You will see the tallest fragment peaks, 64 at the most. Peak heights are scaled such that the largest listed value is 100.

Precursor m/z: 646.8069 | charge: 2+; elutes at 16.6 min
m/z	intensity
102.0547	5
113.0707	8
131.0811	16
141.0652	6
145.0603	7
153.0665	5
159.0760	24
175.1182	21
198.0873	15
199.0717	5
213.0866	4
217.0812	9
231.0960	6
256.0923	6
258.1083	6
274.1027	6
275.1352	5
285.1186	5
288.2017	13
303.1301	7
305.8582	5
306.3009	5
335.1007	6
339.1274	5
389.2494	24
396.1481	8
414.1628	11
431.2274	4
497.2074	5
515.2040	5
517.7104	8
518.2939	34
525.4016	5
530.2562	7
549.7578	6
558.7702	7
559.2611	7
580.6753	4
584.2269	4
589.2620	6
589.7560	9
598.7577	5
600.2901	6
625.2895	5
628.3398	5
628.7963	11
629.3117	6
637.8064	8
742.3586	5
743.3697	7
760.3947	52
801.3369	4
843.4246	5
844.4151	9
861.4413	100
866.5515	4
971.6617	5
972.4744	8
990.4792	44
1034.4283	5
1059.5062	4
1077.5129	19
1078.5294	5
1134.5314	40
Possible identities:
1. GTGSETNQETLR | 0.99
Mods: none; Formula: C50H85N17O23; Monoisotopic mass: 1291.6004 Da; Bond coverage: 9 of 11
Matched peaks:
- 861.44: y7
- 760.39: y6
- 990.48: y8
- 1134.53: y10
- 518.29: y4
- 159.08: b2
- 389.25: y3
- 175.12: y1
- 1077.51: y9
- 131.08: a2
- 198.09: b3-H2O
- 288.20: y2
- 414.16: b5-H2O
- 217.08: int. SE
- 844.42: y7-NH3
- 637.81: precursor-H2O²⁺
- 972.47: y8-H2O
- 559.26: y10-NH3²⁺
- 530.26: y9-H2O²⁺
- 303.13: b4
- 145.06: int. GS
- 743.37: y6-NH3
- 558.77: y10-H2O²⁺
- 256.09: int. GSE-H2O
- 258.11: int. QE
- 274.10: int. GSE
- 231.10: int. ET
- 141.07: b2-H2O
- 843.42: y7-H2O
- 275.14: a4
- 285.12: b4-H2O
- 102.05: Imm-E
- 199.07: int. SE-H2O
- 628.34: y5-H2O
- 515.20: b6-H2O
- 431.23: y7²⁺
- 213.09: int. ET-H2O
- 1059.51: y9-H2O

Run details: Experimental condition: run type: standard. How were the ions fragmented? By HCD. The peptides are synthetic standards.